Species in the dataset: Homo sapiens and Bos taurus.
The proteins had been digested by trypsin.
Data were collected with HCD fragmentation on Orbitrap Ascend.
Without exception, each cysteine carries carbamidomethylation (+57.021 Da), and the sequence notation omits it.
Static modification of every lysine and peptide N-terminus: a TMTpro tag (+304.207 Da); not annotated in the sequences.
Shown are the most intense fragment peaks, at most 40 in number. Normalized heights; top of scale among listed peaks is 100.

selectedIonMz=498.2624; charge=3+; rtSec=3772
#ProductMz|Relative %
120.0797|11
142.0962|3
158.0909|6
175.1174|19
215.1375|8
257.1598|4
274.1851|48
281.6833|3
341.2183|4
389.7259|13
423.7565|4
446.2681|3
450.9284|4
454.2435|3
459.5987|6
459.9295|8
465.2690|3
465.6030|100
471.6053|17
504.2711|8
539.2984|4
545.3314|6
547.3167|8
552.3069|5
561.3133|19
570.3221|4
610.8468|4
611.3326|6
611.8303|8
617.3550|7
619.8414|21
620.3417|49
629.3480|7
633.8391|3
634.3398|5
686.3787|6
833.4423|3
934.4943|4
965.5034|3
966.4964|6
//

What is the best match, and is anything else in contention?
RTFS[Phospho]LTEVR
Posterior probability: 99%

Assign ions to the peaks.
120.0797,imm F
158.0909,y1-NH3
175.1174,y1
215.1375,internal-LT
257.1598,y2-NH3
274.1851,y2
281.6833,b2^2+
389.7259,b4-H3PO4^2+
446.2681,b5-H3PO4^2+
465.6030,parent-H3PO4^3+
504.2711,y4
545.3314,b2-NH3
561.3133,b7-H3PO4^2+
610.8468,b8-H3PO4^2+
617.3550,y5
686.3787,y6-H3PO4
833.4423,y7-H3PO4
934.4943,y8-H3PO4

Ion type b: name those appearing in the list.
b2.